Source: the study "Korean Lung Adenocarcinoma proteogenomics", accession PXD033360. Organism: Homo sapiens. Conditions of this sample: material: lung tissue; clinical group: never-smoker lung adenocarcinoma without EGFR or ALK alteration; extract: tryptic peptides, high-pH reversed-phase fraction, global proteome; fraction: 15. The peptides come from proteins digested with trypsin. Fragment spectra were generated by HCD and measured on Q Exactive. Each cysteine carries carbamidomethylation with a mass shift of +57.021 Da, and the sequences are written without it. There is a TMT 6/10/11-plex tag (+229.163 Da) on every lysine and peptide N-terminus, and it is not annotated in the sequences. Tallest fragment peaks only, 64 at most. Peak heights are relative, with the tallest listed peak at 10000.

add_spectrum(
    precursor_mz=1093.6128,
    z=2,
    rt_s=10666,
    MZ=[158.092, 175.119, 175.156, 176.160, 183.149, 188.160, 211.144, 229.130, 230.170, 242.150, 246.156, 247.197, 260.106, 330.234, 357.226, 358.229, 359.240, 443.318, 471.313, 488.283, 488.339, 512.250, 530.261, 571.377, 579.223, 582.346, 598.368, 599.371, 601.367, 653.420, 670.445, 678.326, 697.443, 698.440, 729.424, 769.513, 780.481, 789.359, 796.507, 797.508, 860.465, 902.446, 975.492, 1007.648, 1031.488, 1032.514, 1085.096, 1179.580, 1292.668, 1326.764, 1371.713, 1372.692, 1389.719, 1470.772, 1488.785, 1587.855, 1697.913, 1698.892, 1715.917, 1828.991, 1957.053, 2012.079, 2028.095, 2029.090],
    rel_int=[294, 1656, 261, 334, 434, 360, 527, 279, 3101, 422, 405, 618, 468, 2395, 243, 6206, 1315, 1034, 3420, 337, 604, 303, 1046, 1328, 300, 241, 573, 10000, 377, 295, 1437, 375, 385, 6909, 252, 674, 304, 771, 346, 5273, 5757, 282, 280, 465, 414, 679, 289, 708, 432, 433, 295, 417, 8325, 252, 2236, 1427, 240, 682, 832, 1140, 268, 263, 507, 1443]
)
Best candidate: QLQVVPLFGDMQIELAR (prob. 0.99)
Mass error: -1.0 ppm
Bonds covered: 16 of 16
Observed mass: 2185.211 Da
Order not fixed by the main ion series: none
Assignments:
y_1 175.119
y_2 246.156
y_3 359.240
y_4 488.283
y_5 601.367
y_6 729.424
y_7 860.465
y_8 975.492
y_9 1032.514
y_10 1179.580
y_11 1292.668
y_12 1389.719
y_13 1488.785
y_14 1587.855
y_15 1715.917
y_16 1828.991
b_1 358.229
b_2 471.313
b_3 599.371
b_4 698.440
b_5 797.508
b_7 1007.648
b_10 1326.764
y_1-NH3 158.092
y_2-NH3 229.130
y_12-H2O 1371.713
y_12-NH3 1372.692
y_13-H2O 1470.772
y_15-H2O 1697.913
y_15-NH3 1698.892
b_3-NH3 582.346
b_5-NH3 780.481
a_1 330.234
a_2 443.318
a_3 571.377
a_4 670.445
a_5 769.513
prec-NH3++ 1085.096
internal PL-CO 183.149
internal PL 211.144
internal LQ 242.150
internal MQ 260.106
internal PLFGD 530.261
intact tag 230.170